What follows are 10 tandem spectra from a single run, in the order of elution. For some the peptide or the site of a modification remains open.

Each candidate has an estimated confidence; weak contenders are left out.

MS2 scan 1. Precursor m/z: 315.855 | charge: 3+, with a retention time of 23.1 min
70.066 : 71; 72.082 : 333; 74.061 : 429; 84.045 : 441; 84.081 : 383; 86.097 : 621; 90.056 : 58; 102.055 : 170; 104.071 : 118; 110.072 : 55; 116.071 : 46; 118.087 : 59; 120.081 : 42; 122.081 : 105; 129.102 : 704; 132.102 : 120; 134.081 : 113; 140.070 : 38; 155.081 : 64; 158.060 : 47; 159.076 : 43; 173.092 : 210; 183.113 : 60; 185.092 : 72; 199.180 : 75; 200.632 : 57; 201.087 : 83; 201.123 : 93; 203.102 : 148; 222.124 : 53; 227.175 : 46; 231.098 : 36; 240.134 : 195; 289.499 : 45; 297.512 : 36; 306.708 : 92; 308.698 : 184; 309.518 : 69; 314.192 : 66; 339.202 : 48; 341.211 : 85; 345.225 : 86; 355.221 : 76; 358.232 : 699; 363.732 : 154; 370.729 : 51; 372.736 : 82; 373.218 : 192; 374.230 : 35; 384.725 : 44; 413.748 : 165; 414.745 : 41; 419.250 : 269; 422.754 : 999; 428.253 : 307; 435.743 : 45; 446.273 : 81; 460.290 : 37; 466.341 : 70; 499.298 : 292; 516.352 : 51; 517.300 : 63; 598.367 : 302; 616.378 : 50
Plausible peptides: unassigned

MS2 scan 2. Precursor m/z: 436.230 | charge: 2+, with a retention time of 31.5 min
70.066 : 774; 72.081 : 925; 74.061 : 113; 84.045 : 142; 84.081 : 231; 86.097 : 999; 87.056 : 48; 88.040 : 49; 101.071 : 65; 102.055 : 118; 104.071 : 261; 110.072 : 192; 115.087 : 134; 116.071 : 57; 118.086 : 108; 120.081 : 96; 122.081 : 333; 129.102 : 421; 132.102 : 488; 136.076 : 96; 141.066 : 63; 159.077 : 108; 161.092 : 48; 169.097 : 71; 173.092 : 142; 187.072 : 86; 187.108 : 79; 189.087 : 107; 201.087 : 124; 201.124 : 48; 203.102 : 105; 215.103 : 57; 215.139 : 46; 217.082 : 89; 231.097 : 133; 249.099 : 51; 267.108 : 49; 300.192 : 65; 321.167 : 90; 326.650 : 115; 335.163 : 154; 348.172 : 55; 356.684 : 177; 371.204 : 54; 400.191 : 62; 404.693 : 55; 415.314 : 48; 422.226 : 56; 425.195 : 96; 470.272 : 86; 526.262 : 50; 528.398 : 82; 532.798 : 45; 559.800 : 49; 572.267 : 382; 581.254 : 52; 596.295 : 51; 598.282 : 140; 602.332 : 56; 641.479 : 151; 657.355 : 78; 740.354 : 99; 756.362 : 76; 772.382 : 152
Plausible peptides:
* VDKDNPAL (confidence 40%)
* VDKGGDPAL (confidence 35%)
More than one peptide fits the precursor and some of the fragments.
Peak labels (best match): imm P 70.066, imm V 72.081, imm K-NH3 84.081, imm L/I 86.097, imm N 87.056, imm D 88.040, y1 132.102, int(PA) 169.097, a2 187.108, b2 215.103, y3 300.192, b6-NH3++ 326.650, b6++ 335.163, b5 572.267, y6 657.355, b7 740.354, y7 772.382

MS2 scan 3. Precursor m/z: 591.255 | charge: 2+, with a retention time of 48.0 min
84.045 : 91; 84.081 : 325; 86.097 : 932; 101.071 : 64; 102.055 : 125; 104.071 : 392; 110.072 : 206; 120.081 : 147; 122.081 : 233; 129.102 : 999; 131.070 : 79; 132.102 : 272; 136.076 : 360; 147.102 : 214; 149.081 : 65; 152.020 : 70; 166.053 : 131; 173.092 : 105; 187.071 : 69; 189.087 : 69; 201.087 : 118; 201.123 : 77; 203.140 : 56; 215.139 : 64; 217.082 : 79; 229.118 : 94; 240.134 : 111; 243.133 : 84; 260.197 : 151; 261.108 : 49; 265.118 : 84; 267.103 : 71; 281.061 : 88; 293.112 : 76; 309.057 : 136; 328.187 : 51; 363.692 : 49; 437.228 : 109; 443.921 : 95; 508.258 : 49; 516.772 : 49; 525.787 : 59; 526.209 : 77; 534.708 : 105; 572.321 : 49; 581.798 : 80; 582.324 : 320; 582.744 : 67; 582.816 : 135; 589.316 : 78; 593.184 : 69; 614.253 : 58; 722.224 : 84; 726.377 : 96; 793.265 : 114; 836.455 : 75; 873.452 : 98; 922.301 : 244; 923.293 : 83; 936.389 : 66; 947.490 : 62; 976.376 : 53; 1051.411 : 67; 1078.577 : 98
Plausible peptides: unassigned

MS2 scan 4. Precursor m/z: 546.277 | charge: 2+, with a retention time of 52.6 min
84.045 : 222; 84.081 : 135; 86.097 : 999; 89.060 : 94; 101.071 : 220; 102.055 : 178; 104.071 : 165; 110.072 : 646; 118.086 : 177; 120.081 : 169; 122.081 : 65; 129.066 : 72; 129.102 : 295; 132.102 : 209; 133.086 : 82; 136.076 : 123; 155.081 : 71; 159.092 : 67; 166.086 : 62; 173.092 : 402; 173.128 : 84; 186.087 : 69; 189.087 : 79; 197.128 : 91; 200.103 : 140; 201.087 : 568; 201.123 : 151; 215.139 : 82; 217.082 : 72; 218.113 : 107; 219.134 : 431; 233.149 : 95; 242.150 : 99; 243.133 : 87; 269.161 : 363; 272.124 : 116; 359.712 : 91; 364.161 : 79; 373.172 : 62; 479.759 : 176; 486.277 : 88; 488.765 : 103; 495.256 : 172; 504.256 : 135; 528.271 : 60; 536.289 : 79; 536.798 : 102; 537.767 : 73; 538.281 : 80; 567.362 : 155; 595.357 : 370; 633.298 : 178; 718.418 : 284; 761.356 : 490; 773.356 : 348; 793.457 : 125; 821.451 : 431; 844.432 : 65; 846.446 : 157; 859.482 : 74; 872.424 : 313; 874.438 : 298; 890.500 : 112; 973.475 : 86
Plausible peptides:
* REAFEQLQA (confidence 80%)
Peak labels: imm E-H2O 84.045, imm L/I 86.097, imm Q 101.071, imm E 102.055, imm F 120.081, y2-H2O 200.103, y2-NH3 201.087, y2 218.113, b4 504.256, prec-NH3++ 537.767, b5 633.298, b6 761.356, a7 846.446, b7 874.438

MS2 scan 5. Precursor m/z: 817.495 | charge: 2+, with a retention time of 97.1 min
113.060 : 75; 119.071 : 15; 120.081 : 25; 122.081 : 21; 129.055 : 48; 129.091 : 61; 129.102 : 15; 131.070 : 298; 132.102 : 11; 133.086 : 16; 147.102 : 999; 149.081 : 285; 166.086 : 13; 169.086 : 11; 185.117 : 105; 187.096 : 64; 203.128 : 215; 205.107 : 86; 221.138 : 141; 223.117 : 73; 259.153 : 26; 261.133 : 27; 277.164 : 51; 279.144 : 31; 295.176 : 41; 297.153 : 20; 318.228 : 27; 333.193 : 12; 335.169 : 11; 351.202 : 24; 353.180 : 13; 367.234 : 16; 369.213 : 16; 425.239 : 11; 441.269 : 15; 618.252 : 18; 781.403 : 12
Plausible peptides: no reliable match

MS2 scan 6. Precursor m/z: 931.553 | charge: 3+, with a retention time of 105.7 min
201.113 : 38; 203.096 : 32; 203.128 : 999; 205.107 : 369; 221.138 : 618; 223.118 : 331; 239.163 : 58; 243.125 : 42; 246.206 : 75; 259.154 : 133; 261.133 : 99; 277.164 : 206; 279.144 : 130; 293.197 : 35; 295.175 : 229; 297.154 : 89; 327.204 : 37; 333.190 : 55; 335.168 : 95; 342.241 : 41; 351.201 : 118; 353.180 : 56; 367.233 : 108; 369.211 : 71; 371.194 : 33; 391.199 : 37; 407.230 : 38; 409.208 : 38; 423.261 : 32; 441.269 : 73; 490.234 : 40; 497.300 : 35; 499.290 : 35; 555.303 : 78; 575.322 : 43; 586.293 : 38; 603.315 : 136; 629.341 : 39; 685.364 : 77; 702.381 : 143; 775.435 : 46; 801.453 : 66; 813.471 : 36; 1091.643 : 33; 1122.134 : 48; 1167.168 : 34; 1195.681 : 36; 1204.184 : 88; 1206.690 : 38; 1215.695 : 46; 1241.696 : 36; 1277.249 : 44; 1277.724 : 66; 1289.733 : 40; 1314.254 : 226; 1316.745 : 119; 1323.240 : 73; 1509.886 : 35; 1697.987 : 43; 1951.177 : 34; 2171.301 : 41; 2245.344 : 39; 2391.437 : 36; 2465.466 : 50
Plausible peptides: unknown

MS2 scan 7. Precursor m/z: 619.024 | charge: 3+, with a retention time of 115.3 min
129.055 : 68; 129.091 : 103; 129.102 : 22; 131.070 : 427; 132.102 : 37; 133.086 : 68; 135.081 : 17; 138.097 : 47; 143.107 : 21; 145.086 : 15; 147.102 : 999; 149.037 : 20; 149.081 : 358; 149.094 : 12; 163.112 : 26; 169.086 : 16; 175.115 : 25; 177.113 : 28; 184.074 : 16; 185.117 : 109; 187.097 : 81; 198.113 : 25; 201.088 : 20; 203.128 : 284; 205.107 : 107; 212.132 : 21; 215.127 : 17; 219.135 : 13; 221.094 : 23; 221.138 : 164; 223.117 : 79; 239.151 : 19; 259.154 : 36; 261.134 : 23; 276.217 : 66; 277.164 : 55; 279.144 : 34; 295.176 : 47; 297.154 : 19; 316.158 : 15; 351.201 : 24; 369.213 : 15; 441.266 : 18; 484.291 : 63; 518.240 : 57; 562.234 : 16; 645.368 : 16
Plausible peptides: unidentified

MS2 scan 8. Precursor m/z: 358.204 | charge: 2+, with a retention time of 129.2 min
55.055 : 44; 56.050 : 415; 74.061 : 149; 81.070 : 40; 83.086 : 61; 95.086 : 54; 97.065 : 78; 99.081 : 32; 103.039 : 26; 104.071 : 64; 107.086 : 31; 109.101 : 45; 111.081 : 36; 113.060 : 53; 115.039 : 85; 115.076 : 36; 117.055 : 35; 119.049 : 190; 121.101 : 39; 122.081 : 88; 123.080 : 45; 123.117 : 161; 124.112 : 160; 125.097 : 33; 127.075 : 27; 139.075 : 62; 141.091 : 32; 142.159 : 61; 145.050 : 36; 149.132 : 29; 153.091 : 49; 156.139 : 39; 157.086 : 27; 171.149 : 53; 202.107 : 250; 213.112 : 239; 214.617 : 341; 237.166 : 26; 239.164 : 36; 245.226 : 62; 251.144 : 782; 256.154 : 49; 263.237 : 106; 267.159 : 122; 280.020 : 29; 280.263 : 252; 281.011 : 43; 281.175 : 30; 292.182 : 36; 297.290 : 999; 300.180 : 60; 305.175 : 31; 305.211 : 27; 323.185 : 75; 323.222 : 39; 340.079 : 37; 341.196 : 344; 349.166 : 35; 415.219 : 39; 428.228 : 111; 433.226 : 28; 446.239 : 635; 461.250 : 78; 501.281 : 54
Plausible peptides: none found

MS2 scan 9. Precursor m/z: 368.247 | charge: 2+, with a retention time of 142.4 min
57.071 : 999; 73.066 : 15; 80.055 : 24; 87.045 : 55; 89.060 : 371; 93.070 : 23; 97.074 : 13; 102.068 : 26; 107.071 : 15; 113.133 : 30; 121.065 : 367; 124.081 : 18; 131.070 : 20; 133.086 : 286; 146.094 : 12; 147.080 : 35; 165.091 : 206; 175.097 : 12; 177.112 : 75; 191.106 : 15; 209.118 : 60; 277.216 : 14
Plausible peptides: no reliable match

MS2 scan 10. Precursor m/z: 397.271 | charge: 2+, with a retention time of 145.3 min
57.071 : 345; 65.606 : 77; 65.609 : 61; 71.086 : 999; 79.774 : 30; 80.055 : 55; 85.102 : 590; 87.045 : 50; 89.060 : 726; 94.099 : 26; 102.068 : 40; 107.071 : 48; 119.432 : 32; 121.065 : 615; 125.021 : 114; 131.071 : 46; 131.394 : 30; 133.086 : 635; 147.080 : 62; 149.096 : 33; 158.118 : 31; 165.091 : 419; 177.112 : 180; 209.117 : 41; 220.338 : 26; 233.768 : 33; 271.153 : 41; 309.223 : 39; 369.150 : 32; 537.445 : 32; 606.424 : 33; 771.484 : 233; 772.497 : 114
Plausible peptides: no confident match

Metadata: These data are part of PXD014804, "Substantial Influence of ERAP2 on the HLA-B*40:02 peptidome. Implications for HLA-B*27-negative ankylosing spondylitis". The sample was prepared from Homo sapiens. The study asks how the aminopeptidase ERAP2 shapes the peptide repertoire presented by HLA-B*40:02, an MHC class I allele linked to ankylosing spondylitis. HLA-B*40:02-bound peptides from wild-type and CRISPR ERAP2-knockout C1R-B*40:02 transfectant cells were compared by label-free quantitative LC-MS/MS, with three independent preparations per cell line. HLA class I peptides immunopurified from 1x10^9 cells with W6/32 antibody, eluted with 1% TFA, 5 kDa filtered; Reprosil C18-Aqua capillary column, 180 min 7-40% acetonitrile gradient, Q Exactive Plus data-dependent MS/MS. Experimental condition: strain: HMy2.C1R transfected with HLA-B*40:02; material: B lymphoblastoid cells; extract: HLA class I-bound peptides (W6/32 immunoaffinity, acid elution). The peptides were not produced by a protease digestion step. Tandem mass spectra were obtained by HCD.